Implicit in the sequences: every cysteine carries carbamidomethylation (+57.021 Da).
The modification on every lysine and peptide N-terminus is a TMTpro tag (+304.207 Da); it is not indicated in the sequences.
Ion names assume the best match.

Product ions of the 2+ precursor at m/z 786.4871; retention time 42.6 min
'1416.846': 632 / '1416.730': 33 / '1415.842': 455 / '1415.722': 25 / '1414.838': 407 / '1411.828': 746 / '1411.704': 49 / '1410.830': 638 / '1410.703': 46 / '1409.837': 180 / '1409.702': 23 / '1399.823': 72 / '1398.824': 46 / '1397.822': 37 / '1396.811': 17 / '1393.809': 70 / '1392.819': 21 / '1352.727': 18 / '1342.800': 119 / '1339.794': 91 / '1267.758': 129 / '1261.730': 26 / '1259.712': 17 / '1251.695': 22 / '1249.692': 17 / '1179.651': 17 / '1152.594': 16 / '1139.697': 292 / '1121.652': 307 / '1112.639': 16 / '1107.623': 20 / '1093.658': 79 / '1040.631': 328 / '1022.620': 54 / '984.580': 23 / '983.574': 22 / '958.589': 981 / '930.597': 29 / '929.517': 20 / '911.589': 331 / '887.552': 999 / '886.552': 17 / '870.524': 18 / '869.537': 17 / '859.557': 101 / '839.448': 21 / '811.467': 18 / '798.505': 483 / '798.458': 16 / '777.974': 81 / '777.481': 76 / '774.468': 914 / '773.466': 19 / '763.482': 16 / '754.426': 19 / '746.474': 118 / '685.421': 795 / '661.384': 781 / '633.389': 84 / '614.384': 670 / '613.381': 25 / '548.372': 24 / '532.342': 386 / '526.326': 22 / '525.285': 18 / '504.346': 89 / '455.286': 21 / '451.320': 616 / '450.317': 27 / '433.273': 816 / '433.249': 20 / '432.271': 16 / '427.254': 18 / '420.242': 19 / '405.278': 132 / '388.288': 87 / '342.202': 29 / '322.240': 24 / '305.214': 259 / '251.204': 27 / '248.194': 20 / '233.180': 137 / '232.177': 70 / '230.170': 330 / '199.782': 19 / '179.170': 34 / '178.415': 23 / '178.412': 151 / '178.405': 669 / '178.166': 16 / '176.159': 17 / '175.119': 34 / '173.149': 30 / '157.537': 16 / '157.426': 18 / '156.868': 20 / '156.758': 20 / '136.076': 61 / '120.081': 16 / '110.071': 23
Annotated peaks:
451.320 → y(1)
614.384 → y(2)
685.421 → y(3)
798.505 → y(4)
911.589 → y(5)
1040.631 → y(6)
1139.697 → y(7)
433.273 → b(1)
532.342 → b(2)
661.384 → b(3)
774.468 → b(4)
887.552 → b(5)
958.589 → b(6)
1121.652 → b(7)
1022.620 → y(6)-H2O
869.537 → b(5)-H2O
870.524 → b(5)-NH3
405.278 → a(1)
504.346 → a(2)
633.389 → a(3)
746.474 → a(4)
859.557 → a(5)
930.597 → a(6)
1093.658 → a(7)
777.481 → parent-H2O++
777.974 → parent-NH3++
342.202 → VEL internal
427.254 → ELLA internal
455.286 → VELL internal
136.076 → imm. Y
305.214 → cleaved tag
Ranking:
  QVELLAYK - almost certain, 99%
Mods: only the fixed ones | Calculated mass: 1570.9580 Da | Mass error: +1.1 ppm | Backbone bonds with an ion: 7 of 7 | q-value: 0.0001 | Precursor neutral mass: 1570.960 Da

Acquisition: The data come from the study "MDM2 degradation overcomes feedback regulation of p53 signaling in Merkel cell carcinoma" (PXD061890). This one is from Homo sapiens. Cleavage enzyme: trypsin. Acquisition details: instrument Orbitrap Fusion Lumos, fragmentation HCD.